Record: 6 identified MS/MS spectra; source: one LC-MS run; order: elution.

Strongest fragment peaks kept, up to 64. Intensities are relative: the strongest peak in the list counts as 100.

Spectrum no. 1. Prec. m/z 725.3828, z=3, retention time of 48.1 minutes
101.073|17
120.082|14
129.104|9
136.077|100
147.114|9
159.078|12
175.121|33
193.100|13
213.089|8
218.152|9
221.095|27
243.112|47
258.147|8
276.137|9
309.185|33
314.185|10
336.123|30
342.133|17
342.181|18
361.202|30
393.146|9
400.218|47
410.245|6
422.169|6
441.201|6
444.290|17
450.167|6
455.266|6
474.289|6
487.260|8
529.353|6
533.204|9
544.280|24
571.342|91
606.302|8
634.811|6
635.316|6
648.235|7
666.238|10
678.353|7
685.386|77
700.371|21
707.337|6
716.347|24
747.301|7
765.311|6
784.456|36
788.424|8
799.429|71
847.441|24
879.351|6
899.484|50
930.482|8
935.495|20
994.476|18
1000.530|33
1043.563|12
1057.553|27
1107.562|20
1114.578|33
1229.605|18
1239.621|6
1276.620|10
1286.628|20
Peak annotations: 799.429 = y7, 400.218 = y7^2, 935.495 = b9, 444.290 = y4, 120.082 = imm F, 159.078 = b2, 1276.620 = b12, 129.104 = y1-H2O, 147.114 = y1, 788.424 = b8, 258.147 = b3, 1239.621 = y11
Top candidate: TGVSSDKIFPDEVPEEPSIK (fairly confident)
Molecular formula: C96H152N22O35
Calculated monoisotopic mass: 2173.0790 Da
Cleavages seen: 8 of 19
Probably co-isolated: GGQVLM[Oxidation]FGVGGPDAK (2+), giving 218.152 = y2, 243.112 = b3, 342.181 = b4, 455.266 = b5, 487.260 = y5, 544.280 = y6, 700.371 = y8, 847.441 = y9, 994.476 = y10, 1107.562 = y11

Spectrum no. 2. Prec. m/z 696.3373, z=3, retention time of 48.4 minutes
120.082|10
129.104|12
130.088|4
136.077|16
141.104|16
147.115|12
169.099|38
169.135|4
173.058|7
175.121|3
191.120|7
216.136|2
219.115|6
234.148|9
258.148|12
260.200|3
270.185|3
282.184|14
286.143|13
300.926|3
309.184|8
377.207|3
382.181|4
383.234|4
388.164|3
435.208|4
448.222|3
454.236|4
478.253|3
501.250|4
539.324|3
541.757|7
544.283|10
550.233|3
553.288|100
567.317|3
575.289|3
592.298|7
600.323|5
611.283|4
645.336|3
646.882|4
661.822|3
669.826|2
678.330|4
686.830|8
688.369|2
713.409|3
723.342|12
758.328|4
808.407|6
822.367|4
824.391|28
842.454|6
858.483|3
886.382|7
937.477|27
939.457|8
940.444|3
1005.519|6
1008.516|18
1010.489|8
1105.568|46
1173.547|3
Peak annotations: 136.077 = imm Y, 541.757 = y9^2, 886.382 = y7, 842.454 = b7, 1005.519 = b8, 600.323 = b5, 501.250 = b4, 611.283 = y5, 758.328 = y6, 388.164 = b3, 175.121 = y1, 448.222 = y4, 713.409 = b6
Top candidate: SYHIVIEYPVQM[Oxidation]YSGER (fairly confident)
Molecular formula: C94H139N23O29S
Calculated monoisotopic mass: 2085.9830 Da
Cleavages seen: 11 of 16
Probably co-isolated: DGLPALTMNTTEK (2+), giving 147.115 = y1, 173.058 = b2, 286.143 = b3, 377.207 = y3, 454.236 = b5, 567.317 = b6, 592.298 = y5, 723.342 = y6, 824.391 = y7, 937.477 = y8, 1008.516 = y9, 1105.568 = y10

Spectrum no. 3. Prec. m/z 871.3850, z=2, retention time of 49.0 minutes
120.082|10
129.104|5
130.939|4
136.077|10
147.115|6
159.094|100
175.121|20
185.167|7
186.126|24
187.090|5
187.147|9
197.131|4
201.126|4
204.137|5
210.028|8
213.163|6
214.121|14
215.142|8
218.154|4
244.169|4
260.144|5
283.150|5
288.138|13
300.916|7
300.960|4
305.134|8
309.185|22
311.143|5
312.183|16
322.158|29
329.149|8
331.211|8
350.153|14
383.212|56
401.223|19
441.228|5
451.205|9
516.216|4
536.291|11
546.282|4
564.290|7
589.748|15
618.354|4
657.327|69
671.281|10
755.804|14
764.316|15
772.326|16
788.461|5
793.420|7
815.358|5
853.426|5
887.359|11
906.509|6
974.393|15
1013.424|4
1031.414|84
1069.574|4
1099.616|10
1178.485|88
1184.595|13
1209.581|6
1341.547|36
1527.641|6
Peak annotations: 159.094 = imm W, 1178.485 = y10, 1031.414 = y9, 383.212 = b3-H2O, 1341.547 = y11, 322.158 = internal WY-CO, 175.121 = y1, 401.223 = b3, 312.183 = y2, 772.326 = y6, 589.748 = y10^2, 974.393 = y8, 764.316 = y12^2, 755.804 = y12-NH3^2, 350.153 = internal WY, 288.138 = internal TW, 887.359 = y7, 536.291 = a4, 671.281 = y11^2, 120.082 = imm F, 136.077 = imm Y, 187.147 = a2, 451.205 = internal TWY, 215.142 = b2, 564.290 = b4, 1527.641 = y12, 441.228 = y3, 260.144 = internal TW-CO, 283.150 = internal YF-CO, 311.143 = internal YF, 546.282 = b4-H2O, 197.131 = b2-H2O, 516.216 = y9^2
Top candidate: LTWYFGSDDSEEHR (confident)
Molecular formula: C77H104N20O27
Calculated monoisotopic mass: 1740.7380 Da
Cleavages seen: 10 of 13

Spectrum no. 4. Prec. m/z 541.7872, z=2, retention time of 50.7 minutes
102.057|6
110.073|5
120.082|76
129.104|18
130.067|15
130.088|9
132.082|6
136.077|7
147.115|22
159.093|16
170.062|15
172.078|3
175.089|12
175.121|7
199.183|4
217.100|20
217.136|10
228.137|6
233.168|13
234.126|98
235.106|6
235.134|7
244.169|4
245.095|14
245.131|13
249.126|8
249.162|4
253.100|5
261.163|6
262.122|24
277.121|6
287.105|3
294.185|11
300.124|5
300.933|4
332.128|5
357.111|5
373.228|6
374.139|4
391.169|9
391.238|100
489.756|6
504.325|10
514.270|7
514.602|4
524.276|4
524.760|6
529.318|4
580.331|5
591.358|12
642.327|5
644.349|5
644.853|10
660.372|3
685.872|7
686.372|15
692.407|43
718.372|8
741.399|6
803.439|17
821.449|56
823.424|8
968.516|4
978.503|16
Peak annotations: 391.238 = y3, 234.126 = a2, 120.082 = imm F, 821.449 = y7, 692.407 = y6, 262.122 = b2, 147.115 = y1, 129.104 = y1-H2O, 803.439 = y7-H2O, 245.095 = b2-NH3, 245.131 = internal PF, 591.358 = y5, 294.185 = y2, 504.325 = y4, 217.136 = internal PF-CO, 130.088 = y1-NH3, 391.169 = b3, 249.126 = internal FE-CO, 102.057 = imm E, 373.228 = y3-H2O, 277.121 = internal FE, 968.516 = y8, 374.139 = b3-NH3
Top candidate: NFETSLPFK (confident)
Molecular formula: C51H75N11O15
Calculated monoisotopic mass: 1081.5444 Da
Cleavages seen: 8 of 8

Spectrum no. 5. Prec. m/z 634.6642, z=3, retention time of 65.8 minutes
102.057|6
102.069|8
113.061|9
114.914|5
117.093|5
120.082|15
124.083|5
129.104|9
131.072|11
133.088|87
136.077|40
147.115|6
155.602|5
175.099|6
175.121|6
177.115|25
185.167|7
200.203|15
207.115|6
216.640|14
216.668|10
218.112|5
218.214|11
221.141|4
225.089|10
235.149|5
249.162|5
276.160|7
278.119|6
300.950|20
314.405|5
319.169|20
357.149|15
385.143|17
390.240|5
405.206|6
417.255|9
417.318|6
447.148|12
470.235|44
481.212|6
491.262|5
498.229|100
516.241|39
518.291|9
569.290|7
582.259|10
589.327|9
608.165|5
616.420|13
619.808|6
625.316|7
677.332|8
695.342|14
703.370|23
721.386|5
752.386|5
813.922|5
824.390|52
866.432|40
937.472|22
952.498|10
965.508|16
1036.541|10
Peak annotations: 824.390 = b7, 866.432 = y7, 136.077 = imm Y, 703.370 = y6, 937.472 = b8, 965.508 = y8, 695.342 = b6, 582.259 = b5, 1036.541 = b9, 518.291 = y4, 129.104 = y1-H2O, 589.327 = y5, 677.332 = b6-H2O, 276.160 = y2, 102.057 = imm E, 147.115 = y1, 405.206 = y3, 481.212 = b4, 813.922 = b14^2
Top candidate: DIHDTLEIVYNALEEK (confident)
Molecular formula: C84H132N20O30
Calculated monoisotopic mass: 1900.9418 Da
Cleavages seen: 12 of 15
Protein match: UPF0297 protein KII88_07000 (KII88_07000, A0AB35G033)
Position in protein: 19-34
Organism: Leuconostoc gelidum

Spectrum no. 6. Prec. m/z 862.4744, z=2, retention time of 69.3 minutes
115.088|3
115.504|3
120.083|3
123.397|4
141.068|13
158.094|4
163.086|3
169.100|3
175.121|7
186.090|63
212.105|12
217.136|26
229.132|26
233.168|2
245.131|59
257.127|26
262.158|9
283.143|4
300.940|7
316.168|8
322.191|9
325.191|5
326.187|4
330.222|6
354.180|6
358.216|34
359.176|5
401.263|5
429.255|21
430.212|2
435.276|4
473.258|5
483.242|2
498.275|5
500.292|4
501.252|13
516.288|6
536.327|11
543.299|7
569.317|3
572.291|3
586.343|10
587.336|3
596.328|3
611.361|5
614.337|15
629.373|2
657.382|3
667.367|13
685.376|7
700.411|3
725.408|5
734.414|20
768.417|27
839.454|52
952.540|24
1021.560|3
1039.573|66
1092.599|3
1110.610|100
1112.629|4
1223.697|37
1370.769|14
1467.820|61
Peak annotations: 1110.610 = y10, 1039.573 = y9, 186.090 = b3, 1467.820 = y13, 245.131 = internal PF, 839.454 = y7, 1223.697 = y11, 358.216 = internal PFI, 768.417 = y6, 229.132 = a4, 217.136 = internal PF-CO, 257.127 = b4, 952.540 = y8, 429.255 = internal APFI, 734.414 = y13^2, 614.337 = b7, 1370.769 = y12, 501.252 = b6, 667.367 = y5, 536.327 = y4, 586.343 = a7, 322.191 = y2, 316.168 = internal APF, 175.121 = y1, 685.376 = b8, 354.180 = b5, 516.288 = internal PFIAS, 473.258 = a6, 725.408 = y13-H2O^2, 326.187 = a5, 435.276 = y3, 158.094 = a3, 1092.599 = y10-H2O, 1021.560 = y9-H2O, 657.382 = a8, 120.083 = imm F, 169.100 = internal AP, 596.328 = b7-H2O, 629.373 = internal PFIASL, 483.242 = b6-H2O
Top candidate: GGAAPFIASLATMTIFR (confident)
Molecular formula: C79H126N20O21S
Calculated monoisotopic mass: 1722.9127 Da
Cleavages seen: 14 of 16

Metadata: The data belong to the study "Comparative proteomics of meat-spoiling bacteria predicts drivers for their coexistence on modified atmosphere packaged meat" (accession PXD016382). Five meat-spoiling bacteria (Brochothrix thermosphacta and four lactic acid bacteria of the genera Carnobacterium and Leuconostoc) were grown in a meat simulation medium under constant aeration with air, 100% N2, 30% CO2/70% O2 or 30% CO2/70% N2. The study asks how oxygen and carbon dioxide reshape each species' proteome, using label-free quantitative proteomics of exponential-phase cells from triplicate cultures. The sample: material: bacterial cells; medium: meat simulation medium; time: exponential growth phase. Proteins were proteolysed with trypsin. Precursors were fragmented using HCD; instrument: Q Exactive HF-X.